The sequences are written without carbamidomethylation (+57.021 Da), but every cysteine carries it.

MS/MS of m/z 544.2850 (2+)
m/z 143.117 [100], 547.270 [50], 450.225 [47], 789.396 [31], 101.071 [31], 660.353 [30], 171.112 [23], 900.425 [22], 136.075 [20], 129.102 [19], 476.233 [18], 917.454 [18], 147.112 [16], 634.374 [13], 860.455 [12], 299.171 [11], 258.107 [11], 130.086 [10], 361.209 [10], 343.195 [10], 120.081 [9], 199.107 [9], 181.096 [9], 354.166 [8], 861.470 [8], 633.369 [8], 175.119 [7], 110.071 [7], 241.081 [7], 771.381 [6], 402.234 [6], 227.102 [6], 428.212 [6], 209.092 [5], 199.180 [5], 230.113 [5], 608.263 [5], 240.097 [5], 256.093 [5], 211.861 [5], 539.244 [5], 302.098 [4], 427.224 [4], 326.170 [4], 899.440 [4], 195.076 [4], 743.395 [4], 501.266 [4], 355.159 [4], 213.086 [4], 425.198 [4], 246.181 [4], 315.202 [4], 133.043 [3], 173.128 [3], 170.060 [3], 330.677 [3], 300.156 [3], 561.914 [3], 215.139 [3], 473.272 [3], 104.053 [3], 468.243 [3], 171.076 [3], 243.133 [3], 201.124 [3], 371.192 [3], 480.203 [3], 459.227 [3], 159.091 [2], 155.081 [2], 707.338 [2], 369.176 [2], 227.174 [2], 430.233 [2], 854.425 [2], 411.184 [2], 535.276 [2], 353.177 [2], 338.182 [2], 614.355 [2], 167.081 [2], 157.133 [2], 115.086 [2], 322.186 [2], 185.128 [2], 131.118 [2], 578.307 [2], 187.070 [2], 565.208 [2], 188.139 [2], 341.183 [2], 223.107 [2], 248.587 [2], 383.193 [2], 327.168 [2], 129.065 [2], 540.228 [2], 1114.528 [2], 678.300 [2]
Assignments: 143.12 is a2; 547.27 is y5; 450.23 is y8-H2O++; 789.40 is y7; 101.07 is imm. Q; 660.35 is y6; 171.11 is b2; 900.43 is y8-NH3; 129.10 is y1-H2O; 476.23 is y4; 917.45 is y8; 147.11 is y1; 299.17 is b3; 258.11 is int. QE; 130.09 is y1-NH3; 361.21 is y3; 343.20 is y3-H2O; 771.38 is y7-H2O; 428.21 is b4; 230.11 is int. QE-CO; 240.10 is int. QE-H2O; 302.10 is int. ADS(fo); 899.44 is y8-H2O; 246.18 is y2; 330.68 is y6++; 300.16 is int. IAD; 215.14 is int. EI-CO; 243.13 is int. EI; 371.19 is int. IQE; 459.23 is y8++; 411.18 is b4-NH3; 535.28 is precursor-H2O++; 353.18 is int. IQE-H2O; 157.13 is int. IA-CO; 185.13 is int. IA; 187.07 is int. AD
Match: GIQEIADS(fo)VK
How sure: probable
Modified residues: formylation on S8
Molecular formula: C46H78N12O18
Theoretical neutral mass: 1086.5557 Da
Error: -0.2 ppm
Explained intensity: 65%
From protein: Pyruvate dehydrogenase protein X component, mitochondrial (Pdhx, Q8BKZ9)
Species: Mus musculus
Order not shown by the fragments: G1-I2

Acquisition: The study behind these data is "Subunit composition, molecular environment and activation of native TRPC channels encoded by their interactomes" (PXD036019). Species listed for the study: Mus musculus and Rattus norvegicus. Cleavage enzyme: trypsin.